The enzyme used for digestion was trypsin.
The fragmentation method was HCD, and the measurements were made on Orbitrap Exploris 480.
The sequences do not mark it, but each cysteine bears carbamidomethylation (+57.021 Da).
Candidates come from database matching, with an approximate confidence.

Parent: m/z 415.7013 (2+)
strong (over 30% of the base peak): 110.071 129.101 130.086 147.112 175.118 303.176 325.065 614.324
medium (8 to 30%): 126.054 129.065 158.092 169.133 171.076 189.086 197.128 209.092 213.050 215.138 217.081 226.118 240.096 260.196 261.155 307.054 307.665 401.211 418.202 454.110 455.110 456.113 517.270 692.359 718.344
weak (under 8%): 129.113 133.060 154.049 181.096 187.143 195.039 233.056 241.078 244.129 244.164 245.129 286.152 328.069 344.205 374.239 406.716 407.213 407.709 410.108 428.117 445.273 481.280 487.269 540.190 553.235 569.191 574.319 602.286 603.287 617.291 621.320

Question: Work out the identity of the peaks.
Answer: 175.118 [y1] | 303.176 [y2] | 418.202 [y3] | 517.270 [y4] | 614.324 [y5] | 307.665 [y5++] | 217.081 [b2] | 158.092 [y1-NH3] | 286.152 [y2-NH3] | 189.086 [a2] | 129.113 [immonium R]

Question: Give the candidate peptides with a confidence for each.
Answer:
1. SEPVDQR (very likely, 95%)

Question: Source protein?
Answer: Cytoskeleton-associated protein 2 (CKAP2, Q8WWK9), residues 338 to 344.

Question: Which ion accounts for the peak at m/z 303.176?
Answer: m/z 303.176 is identified as y2, representing the last 2 residues (QR), charge 1+.

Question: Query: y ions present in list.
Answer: y1, y2, y3, y4 and y5.

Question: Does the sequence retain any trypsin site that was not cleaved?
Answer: Missed cleavages: none.